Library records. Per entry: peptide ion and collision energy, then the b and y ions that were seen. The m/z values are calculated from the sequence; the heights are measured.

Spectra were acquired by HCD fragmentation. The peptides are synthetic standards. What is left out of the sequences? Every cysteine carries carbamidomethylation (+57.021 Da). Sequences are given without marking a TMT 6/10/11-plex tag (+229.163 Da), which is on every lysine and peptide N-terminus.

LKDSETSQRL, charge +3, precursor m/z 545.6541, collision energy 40
(132.10) 7.0 "y1", (288.20) 5.0 "y2", (343.25) 12.0 "b1"
(350.76) 8.0 "b2++", (408.27) 100.0 "b3++", (416.26) 5.0 "y3"
(451.79) 9.0 "b4++", (503.29) 8.0 "y4", (516.31) 29.0 "b5++"
(566.83) 24.0 "b6++", (604.34) 21.0 "y5", (610.35) 18.0 "b7++"
(646.85) 24.0 "y9++", (674.38) 17.0 "b8++", (733.38) 5.0 "y6"
(820.42) 37.0 "y7", (935.44) 8.0 "y8"

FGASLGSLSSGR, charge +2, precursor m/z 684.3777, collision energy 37
(175.12) 49.0 "y1", (232.14) 9.0 "y2", (319.17) 10.0 "y3"
(377.24) 47.0 "b1", (406.20) 14.0 "y4", (434.26) 32.0 "b2"
(505.30) 37.0 "b3", (519.29) 8.0 "y5", (592.33) 57.0 "b4"
(606.32) 11.0 "y6", (663.34) 38.0 "y7", (705.41) 29.0 "b5"
(762.43) 44.0 "b6", (776.43) 22.0 "y8", (849.47) 77.0 "b7"
(863.46) 37.0 "y9", (934.50) 25.0 "y10", (962.55) 30.0 "b8"
(991.52) 100.0 "y11", (1049.58) 17.0 "b9", (1136.61) 5.0 "b10"
(1193.64) 29.0 "b11"

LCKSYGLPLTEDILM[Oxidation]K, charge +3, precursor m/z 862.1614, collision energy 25
(343.25) 6.0 "b1", (376.28) 18.0 "y1", (474.29) 3.0 "b4++"
(523.31) 18.0 "y2", (547.80) 4.0 "y7++", (555.82) 11.0 "b5++"
(584.33) 9.0 "b6++", (636.40) 25.0 "y3", (640.88) 100.0 "b7++"
(652.87) 37.0 "y9++", (745.94) 31.0 "b9++", (749.48) 18.0 "y4"
(796.47) 19.0 "b10++", (860.99) 22.0 "b11++", (864.51) 12.0 "y5"
(918.50) 51.0 "b12++", (975.04) 47.0 "b13++", (993.55) 11.0 "y6"
(1031.59) 39.0 "b14++", (1094.60) 13.0 "y7", (1105.10) 9.0 "b15++"
(1110.64) 5.0 "b5", (1121.61) 5.0 "y15++", (1280.74) 25.0 "b7"
(1304.73) 37.0 "y9", (1474.84) 4.0 "y11"

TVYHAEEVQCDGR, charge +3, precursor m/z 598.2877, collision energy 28
(175.12) 3.0 "y1", (232.14) 56.0 "y2", (347.17) 6.0 "y3"
(365.71) 100.0 "b4++", (401.23) 56.0 "b5++", (430.29) 8.0 "b2"
(465.75) 66.0 "b6++", (507.20) 20.0 "y4", (530.27) 89.0 "b7++"
(579.80) 24.0 "b8++", (593.35) 60.0 "b3", (600.76) 10.0 "y10++"
(635.26) 45.0 "y5", (643.83) 22.0 "b9++", (723.85) 5.0 "b10++"
(730.41) 15.0 "b4", (734.33) 37.0 "y6", (781.36) 37.0 "b11++"
(809.87) 4.0 "b12++", (863.37) 34.0 "y7", (992.41) 45.0 "y8"
(1063.45) 34.0 "y9", (1158.60) 5.0 "b8"

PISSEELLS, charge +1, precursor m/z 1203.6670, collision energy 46
(327.22) 32.0 "b1", (440.31) 100.0 "b2", (527.34) 69.0 "b3"
(614.37) 52.0 "b4", (743.41) 55.0 "b5", (872.46) 19.0 "b6"

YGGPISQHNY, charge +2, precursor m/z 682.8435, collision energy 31
(182.08) 3.0 "y1", (296.12) 7.0 "y2", (393.23) 7.0 "b1"
(433.18) 24.0 "y3", (450.26) 4.0 "b2", (507.28) 22.0 "b3"
(535.29) 28.0 "b8++", (592.31) 38.0 "b9++", (604.33) 4.0 "b4"
(648.27) 6.0 "y5", (717.41) 39.0 "b5", (804.45) 38.0 "b6"
(858.41) 2.0 "y7", (932.50) 100.0 "b7", (972.45) 3.0 "y9"
(1069.56) 7.0 "b8"

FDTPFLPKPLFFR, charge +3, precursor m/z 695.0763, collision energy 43
(175.12) 46.0 "y1", (322.19) 10.0 "y2", (377.24) 24.0 "b1"
(469.26) 7.0 "y3", (492.27) 100.0 "b2", (567.36) 26.0 "y7++"
(582.34) 3.0 "y4", (593.31) 79.0 "b3", (623.90) 7.0 "y8++"
(679.39) 34.0 "y5", (690.37) 4.0 "b4", (697.43) 1.0 "y9++"
(702.92) 10.0 "b8++", (745.96) 8.0 "y10++", (796.48) 3.0 "y11++"
(837.43) 34.0 "b5", (950.52) 11.0 "b6", (955.06) 1.0 "b12++"
(1036.65) 4.0 "y6", (1133.70) 35.0 "y7", (1246.79) 6.0 "y8"
(1393.86) 5.0 "y9", (1490.91) 6.0 "y10"

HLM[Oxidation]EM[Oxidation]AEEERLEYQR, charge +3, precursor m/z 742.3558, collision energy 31
(175.12) 63.0 "y1", (303.18) 7.0 "y2", (314.18) 8.0 "b3++"
(367.23) 55.0 "b1", (378.70) 18.0 "b4++", (432.74) 48.0 "y6++"
(452.22) 18.0 "b5++", (466.24) 46.0 "y3", (480.31) 31.0 "b2"
(487.74) 7.0 "b6++", (497.26) 100.0 "y7++", (552.26) 8.0 "b7++"
(561.78) 43.0 "y8++", (595.28) 15.0 "y4", (616.78) 3.0 "b8++"
(626.30) 8.0 "y9++", (627.35) 8.0 "b3", (661.82) 19.0 "y10++"
(708.37) 25.0 "y5", (735.34) 18.0 "y11++", (756.39) 13.0 "b4"
(759.35) 4.0 "b10++", (799.86) 6.0 "y12++", (873.38) 5.0 "y13++"
(880.41) 23.0 "b12++", (903.43) 4.0 "b5", (929.92) 21.0 "y14++"
(974.46) 4.0 "b6", (1025.97) 19.0 "b14++", (1103.51) 7.0 "b7"
(1232.55) 8.0 "b8"

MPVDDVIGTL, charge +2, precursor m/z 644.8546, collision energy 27
(132.10) 8.0 "y1", (233.15) 27.0 "y2", (290.17) 15.0 "y3"
(361.21) 6.0 "b1", (403.26) 7.0 "y4", (557.33) 3.0 "b3"
(672.36) 9.0 "b4", (787.39) 57.0 "b5", (886.45) 100.0 "b6"
(999.54) 60.0 "b7", (1056.56) 24.0 "b8"